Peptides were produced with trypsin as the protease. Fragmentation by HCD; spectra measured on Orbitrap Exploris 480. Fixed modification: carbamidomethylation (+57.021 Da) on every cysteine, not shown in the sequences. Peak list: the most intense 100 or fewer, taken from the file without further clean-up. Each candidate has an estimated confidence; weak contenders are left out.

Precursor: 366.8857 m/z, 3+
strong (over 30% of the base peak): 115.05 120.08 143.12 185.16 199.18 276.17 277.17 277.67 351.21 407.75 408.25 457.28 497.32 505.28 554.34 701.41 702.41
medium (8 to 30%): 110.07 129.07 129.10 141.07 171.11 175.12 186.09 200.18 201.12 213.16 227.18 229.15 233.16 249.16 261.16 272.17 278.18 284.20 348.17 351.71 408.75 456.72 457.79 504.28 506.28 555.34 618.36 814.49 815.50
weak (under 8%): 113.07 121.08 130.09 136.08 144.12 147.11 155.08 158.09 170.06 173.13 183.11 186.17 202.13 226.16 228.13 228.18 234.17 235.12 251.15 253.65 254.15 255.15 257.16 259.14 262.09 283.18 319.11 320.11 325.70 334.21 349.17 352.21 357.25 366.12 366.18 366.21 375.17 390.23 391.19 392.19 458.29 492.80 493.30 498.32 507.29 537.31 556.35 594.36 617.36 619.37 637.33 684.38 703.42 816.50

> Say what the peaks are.
554.34 [y5], 407.75 [y7²⁺], 701.41 [y6], 351.21 [y6²⁺], 457.28 [y8²⁺], 408.25 [y7²⁺+i], 277.67 [y5²⁺], 143.12 [internal AV-CO], 120.08 [Imm-F], 702.41 [y6+i], 185.16 [internal VL-CO], 497.32 [y4], 115.05 [b2], 351.71 [y6²⁺+i], 814.49 [y7], 233.16 [internal LF-CO], 555.34 [y5+i], 171.11 [internal AV], 457.79 [y8²⁺+i], 213.16 [internal VL], 186.09 [b3], 249.16 [y4²⁺], 278.18 [y5²⁺+i], 272.17 [y2], 175.12 [y1], 129.07 [internal GA], 815.50 [y7+i], 284.20 [internal AVL], 261.16 [internal LF], 408.75 [y7²⁺+2i], 703.42 [y6+2i], 492.80 [y9²⁺], 458.29 [y8²⁺+2i], 228.13 [internal GAV], 352.21 [y6²⁺+2i], 226.16 [internal PK], 498.32 [y4+i], 493.30 [y9²⁺+i], 234.17 [internal LF-CO+i], 556.35 [y5+2i], 255.15 [y2-NH3], 158.09 [a3], 186.17 [internal VL-CO+i], 283.18 [internal GPK], 684.38 [y6-NH3], 121.08 [Imm-F+i], 537.31 [y5-NH3], 155.08 [internal GP], 144.12 [internal AV-CO+i], 816.50 [y7+2i]

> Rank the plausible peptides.
GGAVLFGPKPR
Confidence in the match: 0.99
Close rivals: none

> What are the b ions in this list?
b2 and b3.

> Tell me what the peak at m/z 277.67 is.
m/z 277.67: y5²⁺, the last 5 residues (GPKPR), charge 2+.

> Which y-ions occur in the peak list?
y1, y2, y4, y5, y6, y7, y8 and y9.